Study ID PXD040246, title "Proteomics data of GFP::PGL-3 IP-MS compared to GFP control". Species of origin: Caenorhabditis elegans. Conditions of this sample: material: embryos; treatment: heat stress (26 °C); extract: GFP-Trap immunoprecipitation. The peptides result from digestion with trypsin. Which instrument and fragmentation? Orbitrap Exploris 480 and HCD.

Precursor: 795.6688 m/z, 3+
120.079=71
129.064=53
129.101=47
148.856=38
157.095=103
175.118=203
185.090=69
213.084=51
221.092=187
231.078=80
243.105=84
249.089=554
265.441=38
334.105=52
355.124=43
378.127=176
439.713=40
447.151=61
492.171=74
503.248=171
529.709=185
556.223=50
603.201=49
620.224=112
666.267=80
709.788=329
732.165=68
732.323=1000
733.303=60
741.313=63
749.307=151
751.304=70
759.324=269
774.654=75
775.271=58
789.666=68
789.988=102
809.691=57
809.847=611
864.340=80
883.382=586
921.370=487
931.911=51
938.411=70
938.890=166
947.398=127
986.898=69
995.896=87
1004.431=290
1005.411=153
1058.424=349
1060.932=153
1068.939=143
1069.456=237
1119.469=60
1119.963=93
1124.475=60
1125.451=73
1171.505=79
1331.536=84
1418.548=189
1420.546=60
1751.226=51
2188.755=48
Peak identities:
175.12 → y1
503.25 → y4
864.34 → y7
921.37 → y8
1058.42 → y9
529.71 → y9 2+
1171.51 → y10
1331.54 → y11
666.27 → y11 2+
1418.55 → y12
709.79 → y12 2+
759.32 → y13 2+
809.85 → y14 2+
883.38 → y15 2+
947.40 → y16 2+
1004.43 → y17 2+
1068.94 → y18 2+
1119.47 → y19 2+
249.09 → b2
378.13 → b3
492.17 → b4
620.22 → b5
938.41 → y16-H2O 2+
938.89 → y16-NH3 2+
995.90 → y17-NH3 2+
185.09 → b2-CH4SO
231.08 → b2-H2O
603.20 → b5-NH3
749.31 → b6-H2O
221.09 → a2
789.67 → parent-H2O 3+
789.99 → parent-NH3 3+
243.11 → int. NQ
120.08 → F immonium
1119.96 → y19 2+ M+1
Ranking:
- M[+15.9949]TENQFTVSC[+57.0215]LHGDMDQAER (very high, 99%)
Modifications: oxidation on M1 and carbamidomethylation on C10
Formula: C95H149N29O37S3
Calculated mass: 2383.9831 Da
Precursor mass error: +0.6 ppm
Intensity explained: 69%
Bonds covered: 15 of 19
Protein: Eukaryotic initiation factor 4A (inf-1, P27639)
Protein positions: 288-307
Protein's organism: Caenorhabditis elegans
Measured neutral mass: 2383.985 Da